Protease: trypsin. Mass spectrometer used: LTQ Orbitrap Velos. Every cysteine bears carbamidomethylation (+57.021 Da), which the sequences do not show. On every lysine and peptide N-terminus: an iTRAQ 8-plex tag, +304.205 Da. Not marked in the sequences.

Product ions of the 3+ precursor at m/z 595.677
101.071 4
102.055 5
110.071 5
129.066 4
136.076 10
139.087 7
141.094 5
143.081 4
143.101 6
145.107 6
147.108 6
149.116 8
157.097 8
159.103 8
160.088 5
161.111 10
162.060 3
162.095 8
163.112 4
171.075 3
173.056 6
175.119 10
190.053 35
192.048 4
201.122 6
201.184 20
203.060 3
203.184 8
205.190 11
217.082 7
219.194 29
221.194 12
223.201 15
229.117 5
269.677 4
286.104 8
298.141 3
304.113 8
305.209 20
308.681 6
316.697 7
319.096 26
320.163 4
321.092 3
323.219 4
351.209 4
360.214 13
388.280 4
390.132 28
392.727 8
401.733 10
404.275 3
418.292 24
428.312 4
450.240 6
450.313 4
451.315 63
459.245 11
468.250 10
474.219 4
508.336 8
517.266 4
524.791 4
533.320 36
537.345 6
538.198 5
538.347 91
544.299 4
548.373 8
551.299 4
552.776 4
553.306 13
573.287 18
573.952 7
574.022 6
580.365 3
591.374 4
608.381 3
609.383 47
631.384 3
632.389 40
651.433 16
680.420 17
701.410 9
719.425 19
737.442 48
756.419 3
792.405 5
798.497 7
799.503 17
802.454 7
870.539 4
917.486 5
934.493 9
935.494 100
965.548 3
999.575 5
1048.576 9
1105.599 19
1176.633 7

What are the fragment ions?
ion	m/z
y1	451.315
y2	538.347
y2++	269.677
y3	609.383
y4	680.420
y5	737.442
y7	965.548
b1	418.292
b2	533.320
b3	632.389
b4	719.425
b6	935.494
b7	1048.576
b8	1105.599
b9	1176.633
y3-H2O	591.374
b4-H2O	701.410
b5-H2O	802.454
b6-H2O	917.486
internal-GA-CO	101.071
internal-GA	129.066
internal-AA	143.081
internal-DL-CO	201.122
internal-TD	217.082
internal-DL	229.117
internal-STD-H2O	286.104
internal-STD	304.113
intact tag	305.209

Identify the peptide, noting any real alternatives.
IDVSTDLGAASK (99%)